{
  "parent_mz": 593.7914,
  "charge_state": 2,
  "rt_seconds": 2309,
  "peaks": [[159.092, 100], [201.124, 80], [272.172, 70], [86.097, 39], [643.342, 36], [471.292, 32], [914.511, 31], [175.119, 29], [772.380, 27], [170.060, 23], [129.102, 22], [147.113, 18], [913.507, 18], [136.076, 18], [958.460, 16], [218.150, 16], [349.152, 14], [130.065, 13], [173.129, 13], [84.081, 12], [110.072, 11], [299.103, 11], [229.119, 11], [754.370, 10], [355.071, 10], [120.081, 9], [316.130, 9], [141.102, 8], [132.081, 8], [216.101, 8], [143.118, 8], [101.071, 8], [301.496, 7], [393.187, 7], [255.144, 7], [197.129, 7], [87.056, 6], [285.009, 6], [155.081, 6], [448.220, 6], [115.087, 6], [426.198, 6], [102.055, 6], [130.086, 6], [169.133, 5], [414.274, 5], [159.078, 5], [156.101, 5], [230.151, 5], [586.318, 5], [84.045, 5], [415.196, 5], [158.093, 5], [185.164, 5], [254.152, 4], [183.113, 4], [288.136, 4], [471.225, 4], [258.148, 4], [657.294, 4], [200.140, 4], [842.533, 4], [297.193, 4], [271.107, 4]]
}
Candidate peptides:
#1 DIWEGDGPVAK (99%)
Mods: none
Chemical formula: C53H79N13O18
Precursor error: +1.4 ppm
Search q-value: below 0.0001
From protein: Peptidyl-prolyl cis-trans isomerase (OGH68_06845, A0ABY6I2K9)
Location: 23-33
Taxon: Streptomyces peucetius
Residues whose order the peaks leave open: D1-I2, P8-V9
Peaks accounted for: 84.045 (immonium E-H2O), 84.081 (immonium K-NH3), 86.097 (immonium L/I), 102.055 (immonium E), 129.102 (y1-H2O), 130.086 (y1-NH3), 147.113 (y1), 155.081 (GP internal), 159.092 (immonium W), 169.133 (PV-CO internal), 197.129 (PV internal), 200.140 (y2-H2O), 201.124 (a2), 218.150 (y2), 229.119 (b2), 254.152 (GPV internal), 288.136 (WE-CO internal), 316.130 (WE internal), 414.274 (y4), 415.196 (b3), 471.225 (y9-NH3++), 471.292 (y5), 586.318 (y6), 643.342 (y7), 754.370 (y8-H2O), 772.380 (y8), 958.460 (y9)

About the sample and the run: Species: Streptomyces peucetius subsp. caesius. enzyme=trypsin. MS2 spectra: HCD, acquired on Q Exactive HF.